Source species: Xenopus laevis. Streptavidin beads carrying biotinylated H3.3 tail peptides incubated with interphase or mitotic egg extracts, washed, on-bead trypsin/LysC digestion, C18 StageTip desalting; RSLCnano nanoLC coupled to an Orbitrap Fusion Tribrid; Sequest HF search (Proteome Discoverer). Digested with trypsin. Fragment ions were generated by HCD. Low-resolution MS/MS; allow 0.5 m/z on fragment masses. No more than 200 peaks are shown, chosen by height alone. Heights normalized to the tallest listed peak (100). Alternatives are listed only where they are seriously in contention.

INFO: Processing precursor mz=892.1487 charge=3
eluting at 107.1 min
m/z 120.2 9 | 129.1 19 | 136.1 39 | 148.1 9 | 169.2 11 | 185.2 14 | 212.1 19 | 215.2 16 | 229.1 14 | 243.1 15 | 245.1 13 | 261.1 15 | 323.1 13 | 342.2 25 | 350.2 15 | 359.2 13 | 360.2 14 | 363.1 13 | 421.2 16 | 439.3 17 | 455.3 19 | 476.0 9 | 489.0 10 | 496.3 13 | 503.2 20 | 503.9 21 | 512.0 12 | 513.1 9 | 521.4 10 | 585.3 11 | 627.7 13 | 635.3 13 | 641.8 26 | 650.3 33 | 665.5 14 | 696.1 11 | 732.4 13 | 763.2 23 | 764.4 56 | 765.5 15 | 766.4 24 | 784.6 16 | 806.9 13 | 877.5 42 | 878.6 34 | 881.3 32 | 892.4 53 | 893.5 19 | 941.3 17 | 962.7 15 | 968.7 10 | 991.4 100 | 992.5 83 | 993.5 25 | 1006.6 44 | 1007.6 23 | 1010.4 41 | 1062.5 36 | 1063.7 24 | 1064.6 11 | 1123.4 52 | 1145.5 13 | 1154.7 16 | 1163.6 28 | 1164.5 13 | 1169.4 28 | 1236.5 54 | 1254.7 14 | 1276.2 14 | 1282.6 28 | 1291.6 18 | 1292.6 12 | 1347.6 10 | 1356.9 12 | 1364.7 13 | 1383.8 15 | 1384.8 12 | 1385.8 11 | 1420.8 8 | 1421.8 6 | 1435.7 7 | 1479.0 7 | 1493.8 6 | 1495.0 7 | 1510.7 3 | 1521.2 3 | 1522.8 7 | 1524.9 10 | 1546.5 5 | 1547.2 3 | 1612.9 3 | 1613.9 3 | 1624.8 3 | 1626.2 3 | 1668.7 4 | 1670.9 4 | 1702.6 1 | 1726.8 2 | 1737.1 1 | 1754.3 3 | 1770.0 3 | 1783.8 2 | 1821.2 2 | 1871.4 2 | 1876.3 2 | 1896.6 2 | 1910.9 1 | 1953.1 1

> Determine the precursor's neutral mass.
Subtract 1.00728 from the m/z and multiply the result by 3: 2673.424 Da.

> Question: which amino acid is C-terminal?
That is lysine (K).

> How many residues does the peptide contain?
A total of 24 residues.

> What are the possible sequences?
1. ANRLPLVIEFTEQTAPMIFGGEIK (0.99)

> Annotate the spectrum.
129.1 → y1-H2O
243.1 → y2-NH3
342.2 → b3
439.3 → b8^2+
455.3 → b4
496.3 → y9^2+
503.2 → y5
503.9 → b9^2+
650.3 → y6
764.4 → b7
765.5 → b7 M+1
806.9 → b14^2+
877.5 → b8
991.4 → y9
1006.6 → b9
1007.6 → b9 M+1
1062.5 → y10
1145.5 → y11-H2O
1163.6 → y11
1164.5 → y11 M+1
1254.7 → b11
1291.6 → y12
1292.6 → y12 M+1
1383.8 → b12
1384.8 → b12 M+1
1420.8 → y13
1421.8 → y13 M+1
1493.8 → b13-H2O
1495.0 → b13-H2O M+1
1612.9 → b14
1613.9 → b14 M+1
1668.7 → y15
1910.9 → y17

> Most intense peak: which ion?
The peak at m/z 991.4 belongs to y9, i.e. the last 9 residues (PMIFGGEIK), charge 1+.

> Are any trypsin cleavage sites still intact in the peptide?
1 missed, following R3.

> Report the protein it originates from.
Protein disulfide-isomerase (P4hb, Q7ZTJ5), residues 242 to 265; number of other genes with the same peptide: 2.